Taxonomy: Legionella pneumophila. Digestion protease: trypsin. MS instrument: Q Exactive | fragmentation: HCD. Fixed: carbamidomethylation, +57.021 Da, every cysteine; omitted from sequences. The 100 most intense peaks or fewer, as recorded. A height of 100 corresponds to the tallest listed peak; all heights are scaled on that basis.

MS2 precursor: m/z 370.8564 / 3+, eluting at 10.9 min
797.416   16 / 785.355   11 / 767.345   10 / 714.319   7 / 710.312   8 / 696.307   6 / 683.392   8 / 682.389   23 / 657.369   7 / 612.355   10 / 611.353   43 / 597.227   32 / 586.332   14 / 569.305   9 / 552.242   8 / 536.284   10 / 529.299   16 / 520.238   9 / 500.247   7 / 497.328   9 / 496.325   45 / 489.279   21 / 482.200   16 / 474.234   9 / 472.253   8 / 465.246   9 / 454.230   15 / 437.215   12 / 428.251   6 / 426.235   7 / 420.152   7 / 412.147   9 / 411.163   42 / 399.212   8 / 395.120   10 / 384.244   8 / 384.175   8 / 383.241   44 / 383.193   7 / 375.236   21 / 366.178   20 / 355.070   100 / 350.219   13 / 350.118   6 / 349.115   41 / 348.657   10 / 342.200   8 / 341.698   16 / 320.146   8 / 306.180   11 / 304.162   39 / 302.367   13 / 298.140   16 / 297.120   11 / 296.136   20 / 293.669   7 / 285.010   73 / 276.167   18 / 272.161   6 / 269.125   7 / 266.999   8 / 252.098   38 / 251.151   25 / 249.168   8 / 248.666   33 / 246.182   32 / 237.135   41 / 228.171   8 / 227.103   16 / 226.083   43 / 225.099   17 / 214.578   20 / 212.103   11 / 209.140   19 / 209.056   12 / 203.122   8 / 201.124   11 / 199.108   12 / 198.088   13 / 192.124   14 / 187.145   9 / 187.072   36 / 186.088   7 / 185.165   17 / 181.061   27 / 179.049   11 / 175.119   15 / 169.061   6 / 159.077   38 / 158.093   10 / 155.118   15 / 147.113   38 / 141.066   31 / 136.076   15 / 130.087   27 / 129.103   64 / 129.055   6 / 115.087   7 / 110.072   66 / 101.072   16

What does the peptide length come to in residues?
Peptide length = 10 residues.

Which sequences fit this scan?
QNADAN[Deamidated]LHVK, probability 0.99

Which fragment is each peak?
m/z 101.07: a1
m/z 110.07: imm. H
m/z 129.10: y1-H2O
m/z 130.09: y1-NH3
m/z 147.11: y1
m/z 192.12: y3^2+
m/z 225.10: b2-H2O
m/z 226.08: b2-NH3
m/z 228.17: y2-H2O
m/z 246.18: y2
m/z 248.67: y4^2+
m/z 249.17: y4^2+ isotope
m/z 296.14: b3-H2O
m/z 297.12: b3-NH3
m/z 306.18: y5^2+
m/z 341.70: y6^2+
m/z 342.20: y6^2+ isotope
m/z 350.22: internal-LHV
m/z 366.18: internal-N[Deamidated]LH
m/z 383.24: y3
m/z 384.24: y3 isotope
m/z 399.21: y7^2+
m/z 411.16: b4-H2O
m/z 412.15: b4-NH3
m/z 437.22: internal-AN[Deamidated]LH
m/z 465.25: internal-N[Deamidated]LHV
m/z 482.20: b5-H2O
m/z 496.33: y4
m/z 497.33: y4 isotope
m/z 597.23: b6-H2O
m/z 611.35: y5
m/z 612.36: y5 isotope
m/z 682.39: y6
m/z 683.39: y6 isotope
m/z 710.31: b7-H2O
m/z 797.42: y7

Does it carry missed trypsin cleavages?
None present.

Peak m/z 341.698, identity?
The identity of the m/z 341.698 peak is y6^2+: the last 6 residues (ANLHVK), charge 2+.

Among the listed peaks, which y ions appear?
y1, y2, y3, y4, y5, y6 and y7.

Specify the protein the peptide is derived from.
Uncharacterized protein (C3928_07205, A0A0C9MJM3), residues 58 to 67.